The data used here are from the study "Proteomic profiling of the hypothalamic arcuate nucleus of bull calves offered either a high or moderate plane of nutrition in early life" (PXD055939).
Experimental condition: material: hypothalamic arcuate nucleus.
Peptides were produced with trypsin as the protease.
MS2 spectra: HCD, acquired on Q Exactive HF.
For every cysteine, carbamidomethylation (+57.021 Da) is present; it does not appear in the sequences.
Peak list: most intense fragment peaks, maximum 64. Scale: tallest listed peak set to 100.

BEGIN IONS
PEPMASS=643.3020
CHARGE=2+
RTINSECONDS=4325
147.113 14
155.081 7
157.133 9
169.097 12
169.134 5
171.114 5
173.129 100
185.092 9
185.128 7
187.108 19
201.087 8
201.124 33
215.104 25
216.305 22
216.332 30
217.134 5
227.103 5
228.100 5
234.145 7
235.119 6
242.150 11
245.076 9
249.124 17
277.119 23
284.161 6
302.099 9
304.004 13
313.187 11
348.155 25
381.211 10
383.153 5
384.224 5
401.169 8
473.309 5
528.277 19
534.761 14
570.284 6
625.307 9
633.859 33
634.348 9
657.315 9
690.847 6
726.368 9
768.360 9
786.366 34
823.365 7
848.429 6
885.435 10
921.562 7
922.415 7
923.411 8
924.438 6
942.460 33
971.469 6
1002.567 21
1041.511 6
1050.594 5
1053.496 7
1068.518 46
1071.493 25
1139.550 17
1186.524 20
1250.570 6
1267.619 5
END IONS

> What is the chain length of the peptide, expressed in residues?
Peptide length = 11 residues.

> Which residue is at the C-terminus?
The residue is lysine (K).

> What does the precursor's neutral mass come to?
The value is 1284.589 Da, the product of (m/z − 1.00728) and 2.

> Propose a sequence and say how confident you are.
* VDEGVEEFFSK (near certain)

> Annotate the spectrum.
y6+: 786.366
y8+: 942.460
y9+: 1071.493
b2+: 215.104
y10+: 1186.524
a2+: 187.108
y4+: 528.277
y1+: 147.113
y7+: 885.435
y3+: 381.211
internal DEG: 302.099
y5+: 657.315
y6-H2O+: 768.360
b4+: 401.169
y2+: 234.145
y9-H2O+: 1053.496
y8-H2O+: 924.438
b4-H2O+: 383.153

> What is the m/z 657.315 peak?
mz=657.315; ion=y5+; description=the last 5 residues (EFFSK), charge 1+